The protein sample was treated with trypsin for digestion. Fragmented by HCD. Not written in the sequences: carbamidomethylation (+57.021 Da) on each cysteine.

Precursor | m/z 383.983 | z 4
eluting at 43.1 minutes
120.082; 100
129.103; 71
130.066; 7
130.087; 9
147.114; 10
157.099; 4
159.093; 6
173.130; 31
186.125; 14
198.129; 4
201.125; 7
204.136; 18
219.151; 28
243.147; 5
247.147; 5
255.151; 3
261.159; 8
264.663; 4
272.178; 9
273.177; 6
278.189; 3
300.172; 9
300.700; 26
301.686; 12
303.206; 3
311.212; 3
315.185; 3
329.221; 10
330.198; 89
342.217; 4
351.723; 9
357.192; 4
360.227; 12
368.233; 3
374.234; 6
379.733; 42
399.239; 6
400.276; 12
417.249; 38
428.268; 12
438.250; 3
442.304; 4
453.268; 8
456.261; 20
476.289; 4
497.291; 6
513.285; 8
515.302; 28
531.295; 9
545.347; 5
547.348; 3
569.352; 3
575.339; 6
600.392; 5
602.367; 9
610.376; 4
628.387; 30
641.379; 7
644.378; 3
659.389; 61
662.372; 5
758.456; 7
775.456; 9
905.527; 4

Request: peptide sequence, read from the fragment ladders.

The precursor, m/z 383.983 with charge state 4+, has neutral mass 1531.903 Da.

In the y series, reading runs from the C-terminus and begins at water plus a proton (19.018):
y1 147.114: +128.096 = K
y2 204.136: +57.022 = G
y3 303.206: +99.070 = V
y4 360.227: +57.021 = G
y5 417.249: +57.022 = G
y6 545.347: +128.098 = K
y7 602.367: +57.020 = G
y8 659.389: +57.022 = G
y9 758.456: +99.067 = V
y10 905.527: +147.071 = F
Difference between MH+ and the last y ion: 627.38 = a stretch of undetermined residues

b series read N-terminus first; origin at a proton (1.007):
b2 201.125: +200.118 = possibly L/I + S, or T + V (order not shown)
b3 329.221: +128.096 = K
b4 515.302: +186.081 = W
b5 628.387: +113.085 = L/I
b6 775.456: +147.069 = F

What the steps support is <200.118>KWLFVGGKGGVGK; they leave the rest open. Any L could be I.

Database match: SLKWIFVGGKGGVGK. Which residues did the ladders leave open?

- SL: calculated 200.116, observed 200.118
Its calculated mass is 1531.887 Da, and the precursor gives 1531.903.

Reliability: 0.99
Fragment matches: y1 = 147.114, y2 = 204.136, y3 = 303.206, y4 = 360.227, y5 = 417.249, y6 = 545.347, y6²⁺ = 273.177, y7 = 602.367, y7²⁺ = 301.686, y8 = 659.389, y8²⁺ = 330.198, y9 = 758.456, y9²⁺ = 379.733, y10 = 905.527, y10²⁺ = 453.268, b2 = 201.125, b3 = 329.221, b4 = 515.302, b5 = 628.387, b6 = 775.456, y1-H2O = 129.103, y1-NH3 = 130.087, y2-H2O = 186.125, y4-H2O = 342.217, y6-NH3²⁺ = 264.663, b3-H2O = 311.212, b4-H2O = 497.291, b5-H2O = 610.376, a2 = 173.130, a5 = 600.392, int(VG) = 157.099, int(FV-CO) = 219.151, int(GGK) = 243.147, int(FV) = 247.147, int(WI-CO) = 272.178, int(WI) = 300.172, int(KW) = 315.185, int(LKW) = 428.268, int(KWIF) = 575.339, imm F = 120.082, imm W = 159.093